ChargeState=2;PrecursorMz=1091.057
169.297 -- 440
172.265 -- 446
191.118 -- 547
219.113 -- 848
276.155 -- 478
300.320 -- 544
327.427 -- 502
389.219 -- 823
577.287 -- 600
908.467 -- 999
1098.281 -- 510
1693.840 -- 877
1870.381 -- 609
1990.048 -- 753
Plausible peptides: {"AFLGVASAVDDQVFAIVSDEK": "highly likely, 90%"}
PTMs: none; Bond coverage: 6 of 20; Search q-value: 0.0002; From protein: Protein disulfide-isomerase (LOC113501048, A0A7E5WAY7); Location: 168-188; Species: Trichoplusia ni; Measured neutral mass: 2180.099 Da; Stretches of unproven order: A1-F2, L3-G4, A6-V13, F14-I16, V17-D19, E20-K21
Explained peaks: 191.118 -> a2 | 219.113 -> b2 | 276.155 -> y2 | 389.219 -> b4 | 577.287 -> y5 | 908.467 -> y8 | 1693.840 -> y16

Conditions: Species listed for the study: Spodoptera frugiperda and Trichoplusia ni. Experimental condition: strain: High Five; material: cells; extract: tryptic peptides, high pH reversed-phase prefractionated; method: MaxQuant Andromeda peak list, HCD FTMS. Peptides were produced with trypsin as the protease. Fragment m/z values are singly charged equivalents where a charge could be assigned, and as recorded otherwise.